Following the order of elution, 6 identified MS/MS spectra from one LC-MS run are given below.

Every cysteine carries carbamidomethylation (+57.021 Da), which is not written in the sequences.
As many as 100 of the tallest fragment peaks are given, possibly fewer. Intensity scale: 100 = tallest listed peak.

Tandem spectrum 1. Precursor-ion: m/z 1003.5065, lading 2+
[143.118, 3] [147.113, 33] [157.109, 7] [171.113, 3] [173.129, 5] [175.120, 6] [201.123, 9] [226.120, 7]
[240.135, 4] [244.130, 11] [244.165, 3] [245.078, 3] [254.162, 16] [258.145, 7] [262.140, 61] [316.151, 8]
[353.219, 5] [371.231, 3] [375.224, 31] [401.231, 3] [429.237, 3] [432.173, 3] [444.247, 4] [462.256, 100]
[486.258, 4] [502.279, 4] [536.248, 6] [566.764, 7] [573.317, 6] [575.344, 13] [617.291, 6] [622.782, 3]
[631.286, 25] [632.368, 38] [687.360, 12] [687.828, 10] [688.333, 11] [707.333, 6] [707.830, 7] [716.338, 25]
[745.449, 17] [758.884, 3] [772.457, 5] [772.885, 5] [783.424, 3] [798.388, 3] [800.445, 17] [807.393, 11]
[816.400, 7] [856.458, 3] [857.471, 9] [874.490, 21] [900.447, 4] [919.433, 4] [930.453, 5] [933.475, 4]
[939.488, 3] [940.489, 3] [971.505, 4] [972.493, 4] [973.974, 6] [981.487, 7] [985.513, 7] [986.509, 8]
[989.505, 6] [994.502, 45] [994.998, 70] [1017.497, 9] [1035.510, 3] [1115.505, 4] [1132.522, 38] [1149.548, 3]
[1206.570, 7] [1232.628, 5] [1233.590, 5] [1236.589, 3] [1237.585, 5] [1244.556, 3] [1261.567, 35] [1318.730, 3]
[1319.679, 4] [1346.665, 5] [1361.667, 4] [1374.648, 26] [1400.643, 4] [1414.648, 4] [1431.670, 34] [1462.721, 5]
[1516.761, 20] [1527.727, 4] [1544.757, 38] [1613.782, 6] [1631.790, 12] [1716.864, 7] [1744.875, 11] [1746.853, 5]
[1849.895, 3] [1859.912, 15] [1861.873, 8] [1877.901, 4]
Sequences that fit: {"RPFTANLGCDELGISLDK": "99%"}
Calculated monoisotopic mass: 2004.9939 Da; Mass error: +2.3 ppm; Protein: Dihydrolipoyl dehydrogenase (GCSL, D8LBF4); Order not fixed by the main ion series: none
Peaks accounted for: 147.113 -> y1; 262.140 -> y2; 375.224 -> y3; 462.256 -> y4; 575.344 -> y5; 632.368 -> y6; 745.449 -> y7; 874.490 -> y8; 1149.548 -> y10; 1206.570 -> y11; 1849.895 -> y17; 254.162 -> b2; 401.231 -> b3; 502.279 -> b4; 573.317 -> b5; 687.360 -> b6; 800.445 -> b7; 857.471 -> b8; 1017.497 -> b9; 1132.522 -> b10; 566.764 -> b10^2; 1261.567 -> b11; 631.286 -> b11^2; 1374.648 -> b12; 687.828 -> b12^2; 1431.670 -> b13; 716.338 -> b13^2; 1544.757 -> b14; 772.885 -> b14^2; 1631.790 -> b15; 816.400 -> b15^2; 1744.875 -> b16; 1859.912 -> b17; 930.453 -> b17^2; 244.130 -> y2-H2O; 444.247 -> y4-H2O; 971.505 -> y9-H2O; 972.493 -> y9-NH3; 486.258 -> y9-H2O^2; 783.424 -> b7-NH3; 1115.505 -> b10-NH3; 1414.648 -> b13-NH3; 707.333 -> b13-H2O^2; 707.830 -> b13-NH3^2; 1527.727 -> b14-NH3; 1613.782 -> b15-H2O; 807.393 -> b15-H2O^2; 989.505 -> a9; 1516.761 -> a14; 994.502 -> precursor-H2O^2; 994.998 -> precursor-NH3^2; 143.118 -> internal LG-CO; 171.113 -> internal LG; 173.129 -> internal IS-CO; 201.123 -> internal IS; 240.135 -> internal GIS-H2O; 245.078 -> internal DE; 258.145 -> internal GIS; 316.151 -> internal SLD; 371.231 -> internal LGIS; 429.237 -> internal ISLD; 688.333 -> b12^2+i

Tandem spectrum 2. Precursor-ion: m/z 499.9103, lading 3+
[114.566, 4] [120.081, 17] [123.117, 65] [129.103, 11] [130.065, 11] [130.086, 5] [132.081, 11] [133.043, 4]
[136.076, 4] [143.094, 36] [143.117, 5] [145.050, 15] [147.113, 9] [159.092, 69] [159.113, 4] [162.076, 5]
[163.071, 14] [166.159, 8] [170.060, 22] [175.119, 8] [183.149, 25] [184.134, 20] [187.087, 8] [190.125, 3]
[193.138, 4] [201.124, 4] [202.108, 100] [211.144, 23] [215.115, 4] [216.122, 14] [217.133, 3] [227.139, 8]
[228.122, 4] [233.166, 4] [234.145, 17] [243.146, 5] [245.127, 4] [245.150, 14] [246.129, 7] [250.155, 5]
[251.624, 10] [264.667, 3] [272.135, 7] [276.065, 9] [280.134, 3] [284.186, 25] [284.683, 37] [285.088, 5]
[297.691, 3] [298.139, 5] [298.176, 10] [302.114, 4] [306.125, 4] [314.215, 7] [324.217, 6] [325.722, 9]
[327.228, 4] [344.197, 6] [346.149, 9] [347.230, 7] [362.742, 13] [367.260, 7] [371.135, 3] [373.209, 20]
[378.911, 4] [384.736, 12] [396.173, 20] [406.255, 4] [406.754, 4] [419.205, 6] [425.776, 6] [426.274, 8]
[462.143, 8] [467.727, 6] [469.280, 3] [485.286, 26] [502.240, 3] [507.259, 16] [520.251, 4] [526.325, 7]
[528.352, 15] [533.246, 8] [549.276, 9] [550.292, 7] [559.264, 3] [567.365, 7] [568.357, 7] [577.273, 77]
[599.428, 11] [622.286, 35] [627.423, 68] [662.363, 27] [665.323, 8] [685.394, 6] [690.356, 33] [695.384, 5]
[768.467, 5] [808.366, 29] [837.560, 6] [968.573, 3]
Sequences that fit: {"RDFTGLWDCLSK": "99%"}
Calculated monoisotopic mass: 1496.7082 Da; Mass error: +0.6 ppm; Protein: ADP/ATP translocase (Esi_0211_0009, D7FR66); Order not fixed by the main ion series: R1-D2
Peaks accounted for: 147.113 -> y1; 234.145 -> y2; 347.230 -> y3; 507.259 -> y4; 622.286 -> y5; 808.366 -> y6; 272.135 -> b2; 419.205 -> b3; 520.251 -> b4; 577.273 -> b5; 690.356 -> b6; 129.103 -> y1-H2O; 130.086 -> y1-NH3; 245.127 -> y4-H2O^2; 396.173 -> y6-NH3^2; 502.240 -> b4-H2O; 251.624 -> b4-H2O^2; 559.264 -> b5-H2O; 280.134 -> b5-H2O^2; 549.276 -> a5; 662.363 -> a6; 462.143 -> internal WDC; 120.081 -> immonium F; 133.043 -> immonium C(cam); 159.092 -> immonium W

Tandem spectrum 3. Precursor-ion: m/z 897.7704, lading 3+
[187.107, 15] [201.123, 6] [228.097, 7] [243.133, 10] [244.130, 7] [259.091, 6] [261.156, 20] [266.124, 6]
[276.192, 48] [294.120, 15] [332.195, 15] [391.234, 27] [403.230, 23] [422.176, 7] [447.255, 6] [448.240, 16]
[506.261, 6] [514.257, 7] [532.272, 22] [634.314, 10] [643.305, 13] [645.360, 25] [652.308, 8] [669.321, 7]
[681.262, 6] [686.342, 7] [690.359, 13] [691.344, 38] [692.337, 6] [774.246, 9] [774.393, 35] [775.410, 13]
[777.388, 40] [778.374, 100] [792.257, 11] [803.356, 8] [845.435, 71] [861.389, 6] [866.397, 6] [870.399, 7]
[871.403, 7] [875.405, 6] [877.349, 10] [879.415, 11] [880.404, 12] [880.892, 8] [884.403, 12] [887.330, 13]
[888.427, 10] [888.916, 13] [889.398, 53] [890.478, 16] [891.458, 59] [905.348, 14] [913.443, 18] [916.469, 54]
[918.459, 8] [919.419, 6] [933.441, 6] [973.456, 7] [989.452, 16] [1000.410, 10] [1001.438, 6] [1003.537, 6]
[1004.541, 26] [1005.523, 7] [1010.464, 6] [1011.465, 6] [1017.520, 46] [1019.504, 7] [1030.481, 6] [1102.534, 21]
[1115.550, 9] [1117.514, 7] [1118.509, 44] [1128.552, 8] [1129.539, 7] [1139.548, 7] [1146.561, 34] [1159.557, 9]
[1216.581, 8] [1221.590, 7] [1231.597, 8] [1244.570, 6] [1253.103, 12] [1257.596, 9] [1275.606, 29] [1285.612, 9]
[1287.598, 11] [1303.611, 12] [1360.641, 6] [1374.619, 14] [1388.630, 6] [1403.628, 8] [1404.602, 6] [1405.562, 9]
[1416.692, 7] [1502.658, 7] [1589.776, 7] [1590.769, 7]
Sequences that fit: {"SVGGNTTDKEIGGSLEETAAEIEAAGGK": "99%"}
Calculated monoisotopic mass: 2690.2883 Da; Mass error: +0.4 ppm; Order not fixed by the main ion series: S1-V2, G4-E10, G26-K28
Peaks accounted for: 261.156 -> y3; 332.195 -> y4; 403.230 -> y5; 532.272 -> y6; 645.360 -> y7; 774.393 -> y8; 845.435 -> y9; 916.469 -> y10; 1017.520 -> y11; 1146.561 -> y12; 1275.606 -> y13; 1589.776 -> y17; 1253.103 -> y26^2; 187.107 -> b2; 244.130 -> b3; 989.452 -> b10; 1102.534 -> b11; 1159.557 -> b12; 1216.581 -> b13; 1303.611 -> b14; 652.308 -> b14^2; 1416.692 -> b15; 888.427 -> b18^2; 514.257 -> y6-H2O; 1128.552 -> y12-H2O; 1129.539 -> y12-NH3; 1257.596 -> y13-H2O; 686.342 -> y14-NH3^2; 1285.612 -> b14-H2O; 643.305 -> b14-H2O^2; 879.415 -> b18-H2O^2; 1590.769 -> y17+i

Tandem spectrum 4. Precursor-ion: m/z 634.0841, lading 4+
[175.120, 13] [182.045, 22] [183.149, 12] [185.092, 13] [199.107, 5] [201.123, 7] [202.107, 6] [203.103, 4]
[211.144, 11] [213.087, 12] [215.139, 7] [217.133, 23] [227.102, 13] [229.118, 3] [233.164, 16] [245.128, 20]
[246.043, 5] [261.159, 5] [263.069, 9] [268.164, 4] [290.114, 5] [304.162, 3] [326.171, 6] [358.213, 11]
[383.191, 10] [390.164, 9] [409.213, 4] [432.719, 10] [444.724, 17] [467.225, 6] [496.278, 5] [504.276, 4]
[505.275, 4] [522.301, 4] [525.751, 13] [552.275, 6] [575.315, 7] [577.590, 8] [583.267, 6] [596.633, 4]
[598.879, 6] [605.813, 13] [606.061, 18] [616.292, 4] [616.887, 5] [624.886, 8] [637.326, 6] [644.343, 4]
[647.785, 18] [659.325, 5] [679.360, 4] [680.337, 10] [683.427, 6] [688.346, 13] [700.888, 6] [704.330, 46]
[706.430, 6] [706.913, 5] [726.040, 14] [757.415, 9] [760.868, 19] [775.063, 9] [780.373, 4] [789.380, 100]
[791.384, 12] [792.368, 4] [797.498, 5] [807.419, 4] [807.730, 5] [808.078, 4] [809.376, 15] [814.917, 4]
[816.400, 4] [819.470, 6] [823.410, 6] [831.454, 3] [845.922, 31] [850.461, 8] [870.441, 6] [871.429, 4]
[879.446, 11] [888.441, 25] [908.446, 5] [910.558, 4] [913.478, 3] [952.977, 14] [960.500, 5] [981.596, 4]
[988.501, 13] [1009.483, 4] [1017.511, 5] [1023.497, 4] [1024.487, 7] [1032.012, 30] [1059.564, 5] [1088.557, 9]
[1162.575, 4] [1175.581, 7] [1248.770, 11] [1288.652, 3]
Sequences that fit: {"LPFLSAFEDRPPFKPSEALSER": "99%"}
Calculated monoisotopic mass: 2532.3013 Da; Mass error: +2.4 ppm; Protein: Protein kinase (Partial) (Esi_0012_0049, D8LDG5); Order not fixed by the main ion series: P12-K14, S16-E17, L19-S20
Peaks accounted for: 175.120 -> y1; 304.162 -> y2; 504.276 -> y4; 575.315 -> y5; 791.384 -> y7; 888.441 -> y8; 444.724 -> y8^2; 679.360 -> y12^2; 757.415 -> y13^2; 505.275 -> y13^3; 814.917 -> y14^2; 879.446 -> y15^2; 952.977 -> y16^2; 988.501 -> y17^2; 1032.012 -> y18^2; 688.346 -> y18^3; 1088.557 -> y19^2; 726.040 -> y19^3; 775.063 -> y20^3; 807.419 -> y21^3; 605.813 -> y21^4; 211.144 -> b2; 358.213 -> b3; 637.326 -> b11^2; 870.441 -> y8-H2O; 1023.497 -> y18-NH3^2; 183.149 -> a2; 606.061 -> y21^4+i

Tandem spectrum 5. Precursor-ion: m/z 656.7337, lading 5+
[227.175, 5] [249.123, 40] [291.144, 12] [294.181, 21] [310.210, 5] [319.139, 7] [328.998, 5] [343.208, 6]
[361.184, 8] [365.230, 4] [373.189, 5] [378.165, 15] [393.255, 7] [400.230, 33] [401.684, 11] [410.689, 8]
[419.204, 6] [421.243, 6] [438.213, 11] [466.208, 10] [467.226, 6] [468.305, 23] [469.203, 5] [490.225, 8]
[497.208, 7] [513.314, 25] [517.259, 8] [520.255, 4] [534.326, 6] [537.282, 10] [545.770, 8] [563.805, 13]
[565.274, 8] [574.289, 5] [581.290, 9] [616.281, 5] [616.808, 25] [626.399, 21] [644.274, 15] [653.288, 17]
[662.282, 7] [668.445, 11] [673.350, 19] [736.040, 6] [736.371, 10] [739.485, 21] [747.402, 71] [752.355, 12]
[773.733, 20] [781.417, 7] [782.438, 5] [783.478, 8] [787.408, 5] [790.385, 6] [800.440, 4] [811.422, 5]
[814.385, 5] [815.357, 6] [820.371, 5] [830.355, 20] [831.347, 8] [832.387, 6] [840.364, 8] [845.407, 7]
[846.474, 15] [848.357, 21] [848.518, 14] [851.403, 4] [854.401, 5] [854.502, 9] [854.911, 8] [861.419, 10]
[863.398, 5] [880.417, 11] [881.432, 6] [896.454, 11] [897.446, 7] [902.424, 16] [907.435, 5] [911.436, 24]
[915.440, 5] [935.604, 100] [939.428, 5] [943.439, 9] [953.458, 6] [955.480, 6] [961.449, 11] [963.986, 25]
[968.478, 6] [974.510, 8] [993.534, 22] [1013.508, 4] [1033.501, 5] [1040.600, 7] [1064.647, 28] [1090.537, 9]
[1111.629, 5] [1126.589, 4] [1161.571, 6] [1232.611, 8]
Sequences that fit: {"ENDRFWILAAHPEQNLLAAGHDSGMIVFK": "99%"}
Calculated monoisotopic mass: 3278.6295 Da; Mass error: +0.8 ppm; Protein: Coatomer subunit alpha (CPC23, D8LL95); Order not fixed by the main ion series: E1-D3, R4-F5, A9-H11, P12-E13, Q14-N15, S23-V27, F28-K29
Peaks accounted for: 294.181 -> y2; 781.417 -> y7; 896.454 -> y8; 1033.501 -> y9; 517.259 -> y9^2; 1090.537 -> y10; 545.770 -> y10^2; 1161.571 -> y11; 581.290 -> y11^2; 1232.611 -> y12; 616.808 -> y12^2; 673.350 -> y13^2; 963.986 -> y18^2; 736.040 -> y21^3; 773.733 -> y22^3; 811.422 -> y23^3; 974.510 -> y26^3; 662.282 -> b5; 848.357 -> b6; 961.449 -> b7; 790.385 -> b13^2; 911.436 -> b15^2; 955.480 -> y18-NH3^2; 497.208 -> b4-H2O; 644.274 -> b5-H2O; 830.355 -> b6-H2O; 831.347 -> b6-NH3; 943.439 -> b7-H2O; 845.407 -> b14-H2O^2; 902.424 -> b15-H2O^2; 820.371 -> a6; 419.204 -> internal DRF; 469.203 -> internal PEQN; 736.371 -> y21^3+i
Probable co-eluting peptide: TFEPVLLLGPAR, 2+, precursor 656.89. Ions: 249.123 -> b2; 343.208 -> y3; 378.165 -> b3; 400.230 -> y4; 513.314 -> y5; 574.289 -> b5; 626.399 -> y6; 739.485 -> y7; 935.604 -> y9; 1064.647 -> y10

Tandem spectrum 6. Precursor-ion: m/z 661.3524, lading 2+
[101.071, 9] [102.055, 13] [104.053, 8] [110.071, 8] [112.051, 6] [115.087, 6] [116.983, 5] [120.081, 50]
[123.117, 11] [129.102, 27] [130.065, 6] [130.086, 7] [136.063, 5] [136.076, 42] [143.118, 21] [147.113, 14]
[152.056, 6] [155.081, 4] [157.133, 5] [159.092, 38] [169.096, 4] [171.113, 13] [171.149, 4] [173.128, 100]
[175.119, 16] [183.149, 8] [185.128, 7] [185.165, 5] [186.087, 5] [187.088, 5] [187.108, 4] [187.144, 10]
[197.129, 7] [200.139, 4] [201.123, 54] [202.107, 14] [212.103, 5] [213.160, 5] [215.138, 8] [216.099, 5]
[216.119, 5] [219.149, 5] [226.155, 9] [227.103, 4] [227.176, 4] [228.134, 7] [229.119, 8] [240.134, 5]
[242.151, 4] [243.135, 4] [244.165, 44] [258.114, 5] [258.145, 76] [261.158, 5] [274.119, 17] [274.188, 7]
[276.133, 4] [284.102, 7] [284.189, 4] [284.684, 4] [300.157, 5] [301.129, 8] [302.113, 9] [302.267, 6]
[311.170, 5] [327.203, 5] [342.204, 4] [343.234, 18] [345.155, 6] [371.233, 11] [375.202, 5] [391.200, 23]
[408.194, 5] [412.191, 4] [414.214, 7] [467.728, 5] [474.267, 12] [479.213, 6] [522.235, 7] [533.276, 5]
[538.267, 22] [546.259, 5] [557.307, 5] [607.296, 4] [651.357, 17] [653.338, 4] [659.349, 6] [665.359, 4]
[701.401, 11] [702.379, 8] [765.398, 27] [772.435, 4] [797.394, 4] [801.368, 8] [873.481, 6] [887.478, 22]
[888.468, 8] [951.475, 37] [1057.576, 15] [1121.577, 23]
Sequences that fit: {"SLGLWNLFM(ox)PK": "99%"}
Calculated monoisotopic mass: 1320.6900 Da; Mass error: +0.2 ppm; Protein: Acyl-CoA dehydrogenase (Esi_0223_0017, D7FRX3); Order not fixed by the main ion series: S1-L2
Peaks accounted for: 147.113 -> y1; 244.165 -> y2; 391.200 -> y3; 538.267 -> y4; 651.357 -> y5; 765.398 -> y6; 951.475 -> y7; 1121.577 -> y9; 201.123 -> b2; 258.145 -> b3; 371.233 -> b4; 557.307 -> b5; 129.102 -> y1-H2O; 130.086 -> y1-NH3; 226.155 -> y2-H2O; 327.203 -> y3-CH4SO; 474.267 -> y4-CH4SO; 701.401 -> y6-CH4SO; 887.478 -> y7-CH4SO; 467.728 -> y7-NH3^2; 1057.576 -> y9-CH4SO; 240.134 -> b3-H2O; 653.338 -> b6-H2O; 173.128 -> a2; 343.234 -> a4; 143.118 -> internal LG-CO; 171.113 -> internal LG; 200.139 -> internal NL-CO; 228.134 -> internal NL; 261.158 -> internal LF; 301.129 -> internal WN; 375.202 -> internal NLF; 408.194 -> internal LFM(ox); 414.214 -> internal LWN; 522.235 -> internal NLFM(ox); 104.053 -> immonium M; 120.081 -> immonium F; 159.092 -> immonium W

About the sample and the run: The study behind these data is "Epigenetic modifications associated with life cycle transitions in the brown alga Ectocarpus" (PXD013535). Derived from Ectocarpus siliculosus. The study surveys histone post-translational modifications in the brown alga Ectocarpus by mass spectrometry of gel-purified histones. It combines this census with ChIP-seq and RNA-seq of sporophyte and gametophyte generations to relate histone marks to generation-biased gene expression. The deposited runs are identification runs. Conditions of this sample: strain: Ec32; material: histones from isolated nuclei; extract: acid-extracted histones, SDS-PAGE gel band, protease digest. Digestion protease: trypsin. Instrument: Q Exactive HF-X (fragmentation by HCD).